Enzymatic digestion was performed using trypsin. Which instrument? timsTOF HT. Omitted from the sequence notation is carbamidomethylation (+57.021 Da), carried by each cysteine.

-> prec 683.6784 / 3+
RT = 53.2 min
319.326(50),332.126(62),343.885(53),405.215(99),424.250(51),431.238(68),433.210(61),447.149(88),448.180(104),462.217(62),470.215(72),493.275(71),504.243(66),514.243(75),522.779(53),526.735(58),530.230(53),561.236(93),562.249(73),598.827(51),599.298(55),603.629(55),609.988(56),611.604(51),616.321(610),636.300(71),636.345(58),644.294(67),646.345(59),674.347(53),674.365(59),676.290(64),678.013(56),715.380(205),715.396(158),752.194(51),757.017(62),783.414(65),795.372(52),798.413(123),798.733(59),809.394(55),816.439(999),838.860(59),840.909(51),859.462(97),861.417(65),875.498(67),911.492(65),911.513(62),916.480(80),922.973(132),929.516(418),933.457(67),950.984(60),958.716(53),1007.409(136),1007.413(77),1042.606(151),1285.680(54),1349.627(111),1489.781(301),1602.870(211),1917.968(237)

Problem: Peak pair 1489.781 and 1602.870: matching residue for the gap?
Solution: Gap of 113.089 observed, consistent with residue mass 113.084 for leucine or isoleucine (L/I).

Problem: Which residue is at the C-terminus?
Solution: Lysine, symbol K.

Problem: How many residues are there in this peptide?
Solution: It contains 18 residues.

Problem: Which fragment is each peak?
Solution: [(431.238, "y3+ +HFK"), (616.321, "y5+ +GQ"), (715.396, "y6+ +V"), (816.439, "y7+ +T"), (929.516, "y8+ +I"), (1042.606, "y9+ +I"), (1285.680, "y11+ +NE"), (1489.781, "y13+ +GF"), (1602.870, "y14+ +L"), (859.462, "y15++ +D"), (1917.968, "y17+ +AE"), (332.126, "b3+ +MAE"), (447.149, "b4+ +D"), (1007.413, "b9+"), (599.298, "y5-NH3+"), (798.413, "y7-H2O+"), (911.513, "y8-H2O+"), (950.984, "y17-NH3++"), (678.013, "precursor-NH3+++"), (433.210, "int. DLGF"), (448.180, "int. GFNE"), (470.215, "int. GQHF"), (504.243, "int. FNEI")]

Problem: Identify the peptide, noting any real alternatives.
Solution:
1. MAEDLGFNEIITVGQHFK	0.99

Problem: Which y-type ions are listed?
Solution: y3, y5, y6, y7, y8, y9, y11, y13, y14, y15 and y17.